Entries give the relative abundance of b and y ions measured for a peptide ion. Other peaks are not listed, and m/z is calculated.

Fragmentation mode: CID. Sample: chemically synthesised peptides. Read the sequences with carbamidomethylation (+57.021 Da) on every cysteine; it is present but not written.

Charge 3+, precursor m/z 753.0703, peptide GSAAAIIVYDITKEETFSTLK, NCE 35
picco 287.135 int. 5 (b4) | picco 358.172 int. 9 (b5) | picco 361.245 int. 2 (y3) | picco 413.221 int. 2 (y7++) | picco 448.277 int. 7 (y4) | picco 471.256 int. 19 (b6) |
picco 541.790 int. 8 (y9++) | picco 584.340 int. 16 (b7) | picco 592.314 int. 5 (y10++) | picco 595.345 int. 12 (y5) | picco 648.856 int. 3 (y11++) | picco 652.366 int. 8 (b13++) |
picco 683.409 int. 14 (b8) | picco 696.393 int. 21 (y6) | picco 706.369 int. 14 (y12++) | picco 716.888 int. 10 (b14++) | picco 781.409 int. 7 (b15++) | picco 787.901 int. 32 (y13++) |
picco 825.435 int. 10 (y7) | picco 831.933 int. 11 (b16++) | picco 837.435 int. 53 (y14++) | picco 846.472 int. 6 (b9) | picco 893.977 int. 100 (y15++) | picco 905.467 int. 2 (b17++) |
picco 948.983 int. 3 (b18++) | picco 950.519 int. 73 (y16++) | picco 954.478 int. 23 (y8) | picco 961.499 int. 3 (b10) | picco 986.038 int. 56 (y17++) | picco 1021.556 int. 23 (y18++) |
picco 1056.049 int. 2 (b20++) | picco 1057.075 int. 21 (y19++) | picco 1074.583 int. 5 (b11) | picco 1175.631 int. 8 (b12) | picco 1303.726 int. 3 (b13)

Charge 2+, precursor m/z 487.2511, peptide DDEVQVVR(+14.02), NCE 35
picco 189.135 int. 29 (y1) | picco 231.061 int. 7 (b2) | picco 258.169 int. 1 (y4++) | picco 288.203 int. 20 (y2) | picco 307.703 int. 2 (y5++) | picco 360.104 int. 50 (b3) |
picco 372.224 int. 3 (y6++) | picco 387.271 int. 40 (y3) | picco 429.738 int. 11 (y7++) | picco 459.172 int. 42 (b4) | picco 515.330 int. 84 (y4) | picco 587.231 int. 22 (b5) |
picco 614.398 int. 100 (y5) | picco 686.299 int. 13 (b6) | picco 743.441 int. 4 (y6) | picco 785.368 int. 19 (b7)

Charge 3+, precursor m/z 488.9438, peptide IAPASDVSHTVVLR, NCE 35
picco 185.128 int. 8 (b2) | picco 640.852 int. 100 (y12++) | picco 676.370 int. 3 (y13++)

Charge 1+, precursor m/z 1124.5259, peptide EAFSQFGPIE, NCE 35
picco 348.155 int. 3 (b3) | picco 358.197 int. 12 (y3) | picco 415.219 int. 44 (y4) | picco 562.287 int. 93 (y5) | picco 563.246 int. 15 (b5) | picco 690.346 int. 20 (y6) |
picco 710.314 int. 60 (b6) | picco 767.336 int. 51 (b7) | picco 777.378 int. 46 (y7) | picco 924.446 int. 34 (y8) | picco 977.473 int. 100 (b9)

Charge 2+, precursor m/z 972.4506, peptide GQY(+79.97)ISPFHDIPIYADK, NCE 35
picco 333.177 int. 6 (y3) | picco 429.117 int. 16 (b3) | picco 496.240 int. 22 (y4) | picco 536.277 int. 2 (y9++) | picco 542.201 int. 7 (b4) | picco 609.324 int. 3 (y5) |
picco 609.811 int. 4 (y10++) | picco 619.766 int. 2 (b10++) | picco 629.233 int. 7 (b5) | picco 658.338 int. 4 (y11++) | picco 668.292 int. 4 (b11++) | picco 701.854 int. 5 (y12++) |
picco 706.377 int. 83 (y6) | picco 724.834 int. 2 (b12++) | picco 726.286 int. 2 (b6) | picco 758.396 int. 5 (y13++) | picco 806.366 int. 6 (b13++) | picco 819.461 int. 31 (y7) |
picco 841.884 int. 6 (b14++) | picco 873.354 int. 7 (b7) | picco 879.911 int. 17 (y14++) | picco 899.398 int. 19 (b15++) | picco 934.488 int. 18 (y8) | picco 943.940 int. 14 (y15++) |
picco 1010.413 int. 12 (b8) | picco 1071.547 int. 11 (y9) | picco 1125.440 int. 36 (b9) | picco 1218.615 int. 4 (y10) | picco 1238.524 int. 100 (b10) | picco 1315.668 int. 51 (y11) |
picco 1335.577 int. 3 (b11) | picco 1402.700 int. 34 (y12) | picco 1448.661 int. 30 (b12) | picco 1515.784 int. 9 (y13) | picco 1611.724 int. 17 (b13) | picco 1682.761 int. 10 (b14) |
picco 1797.788 int. 8 (b15)

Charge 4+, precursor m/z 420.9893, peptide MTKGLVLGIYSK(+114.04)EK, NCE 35
picco 147.113 int. 4 (y1) | picco 173.436 int. 1 (y3+++) | picco 233.095 int. 3 (b2) | picco 259.650 int. 3 (y3++) | picco 266.152 int. 3 (b5++) | picco 276.155 int. 14 (y2) |
picco 294.496 int. 2 (y6+++) | picco 303.166 int. 15 (y4++) | picco 313.503 int. 5 (y7+++) | picco 315.686 int. 19 (b6++) | picco 351.198 int. 50 (y8+++) | picco 361.190 int. 4 (b3) |
picco 372.228 int. 26 (b7++) | picco 384.220 int. 6 (y9+++) | picco 384.698 int. 54 (y5++) | picco 400.739 int. 22 (b8++) | picco 441.240 int. 12 (y6++) | picco 457.281 int. 26 (b9++) |
picco 469.267 int. 2 (b12+++) | picco 469.751 int. 52 (y7++) | picco 483.621 int. 7 (y12+++) | picco 512.281 int. 6 (b13+++) | picco 517.303 int. 100 (y13+++) | picco 518.293 int. 27 (y3) |
picco 526.293 int. 41 (y8++) | picco 531.296 int. 13 (b5) | picco 538.812 int. 11 (b10++) | picco 575.827 int. 15 (y9++) | picco 582.328 int. 4 (b11++) | picco 605.325 int. 33 (y4) |
picco 630.364 int. 29 (b6) | picco 632.369 int. 4 (y10++) | picco 743.448 int. 3 (b7) | picco 768.389 int. 20 (y5) | picco 800.470 int. 9 (b8) | picco 913.554 int. 2 (b9)

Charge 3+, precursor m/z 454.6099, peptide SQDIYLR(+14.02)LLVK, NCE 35
picco 216.098 int. 9 (b2) | picco 331.125 int. 2 (b3) | picco 378.279 int. 1 (y6++) | picco 444.209 int. 1 (b4) | picco 445.740 int. 4 (b7++) | picco 516.352 int. 9 (y8++) |
picco 573.866 int. 100 (y9++) | picco 637.895 int. 4 (y10++)